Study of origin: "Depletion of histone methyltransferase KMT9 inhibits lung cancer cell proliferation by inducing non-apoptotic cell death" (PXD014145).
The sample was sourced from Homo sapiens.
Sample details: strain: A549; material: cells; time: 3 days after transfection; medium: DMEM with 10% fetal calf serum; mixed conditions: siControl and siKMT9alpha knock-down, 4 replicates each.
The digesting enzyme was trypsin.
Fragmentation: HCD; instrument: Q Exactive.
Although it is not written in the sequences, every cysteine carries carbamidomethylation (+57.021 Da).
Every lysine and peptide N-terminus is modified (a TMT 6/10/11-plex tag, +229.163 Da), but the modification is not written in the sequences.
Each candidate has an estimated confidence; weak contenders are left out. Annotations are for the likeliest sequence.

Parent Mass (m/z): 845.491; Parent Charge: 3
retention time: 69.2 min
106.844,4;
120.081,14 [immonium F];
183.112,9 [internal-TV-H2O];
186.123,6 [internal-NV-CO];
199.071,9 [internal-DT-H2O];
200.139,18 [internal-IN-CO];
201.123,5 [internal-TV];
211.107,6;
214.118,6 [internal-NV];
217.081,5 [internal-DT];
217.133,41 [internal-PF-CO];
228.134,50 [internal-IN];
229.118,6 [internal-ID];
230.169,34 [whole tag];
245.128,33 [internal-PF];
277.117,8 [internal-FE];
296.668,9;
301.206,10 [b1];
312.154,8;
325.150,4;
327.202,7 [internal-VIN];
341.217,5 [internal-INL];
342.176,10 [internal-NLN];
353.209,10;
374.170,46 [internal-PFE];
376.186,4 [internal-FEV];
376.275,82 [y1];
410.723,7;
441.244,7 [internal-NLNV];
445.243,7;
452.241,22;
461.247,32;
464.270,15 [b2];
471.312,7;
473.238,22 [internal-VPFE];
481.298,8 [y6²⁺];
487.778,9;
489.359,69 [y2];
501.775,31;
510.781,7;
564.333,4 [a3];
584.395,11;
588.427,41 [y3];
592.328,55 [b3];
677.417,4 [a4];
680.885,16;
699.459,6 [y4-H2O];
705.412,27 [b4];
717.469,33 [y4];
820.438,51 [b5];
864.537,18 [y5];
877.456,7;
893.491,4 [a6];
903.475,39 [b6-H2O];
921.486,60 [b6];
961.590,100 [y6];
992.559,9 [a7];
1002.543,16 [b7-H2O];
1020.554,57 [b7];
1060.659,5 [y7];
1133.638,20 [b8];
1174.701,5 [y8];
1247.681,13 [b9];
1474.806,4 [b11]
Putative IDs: {"AYQIDTVINLNVPFEVIK": "99%"}
Modifications: only the fixed ones
Calculated mass: 2533.4562 Da
Intensity explained: 85%
Bonds covered: 17 of 17
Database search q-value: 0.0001
Protein's organism: Homo sapiens
Neutral mass: 2533.451 Da